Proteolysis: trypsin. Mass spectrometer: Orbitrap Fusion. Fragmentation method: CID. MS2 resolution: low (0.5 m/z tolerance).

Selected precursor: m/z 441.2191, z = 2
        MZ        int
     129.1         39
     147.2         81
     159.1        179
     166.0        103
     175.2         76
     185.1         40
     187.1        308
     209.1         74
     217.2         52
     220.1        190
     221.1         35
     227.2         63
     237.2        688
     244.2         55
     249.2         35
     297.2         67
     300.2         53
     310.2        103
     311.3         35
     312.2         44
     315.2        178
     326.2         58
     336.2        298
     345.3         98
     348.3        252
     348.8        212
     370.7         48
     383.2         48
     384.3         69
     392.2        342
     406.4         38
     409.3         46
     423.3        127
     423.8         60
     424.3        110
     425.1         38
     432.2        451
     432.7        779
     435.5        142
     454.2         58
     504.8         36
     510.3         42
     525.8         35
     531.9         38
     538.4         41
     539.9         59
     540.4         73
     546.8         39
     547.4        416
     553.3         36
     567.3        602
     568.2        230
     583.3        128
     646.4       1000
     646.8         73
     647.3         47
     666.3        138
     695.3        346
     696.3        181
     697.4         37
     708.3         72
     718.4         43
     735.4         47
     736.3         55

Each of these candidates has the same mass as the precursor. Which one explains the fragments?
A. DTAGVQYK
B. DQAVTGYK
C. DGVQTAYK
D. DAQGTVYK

The peptide is DAQGTVYK (D).

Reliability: 99%
Explained peaks: 147.2 (y1); 159.1 (a2); 187.1 (b2); 297.2 (b3-18); 310.2 (y2); 315.2 (b3); 348.3 (y6^2+); 392.2 (y3-17); 409.3 (y3); 432.2 (parent-18^2+); 510.3 (y4); 567.3 (y5); 568.2 (y5 isotope); 695.3 (y6); 696.3 (y6 isotope); 718.4 (b7-17); 735.4 (b7)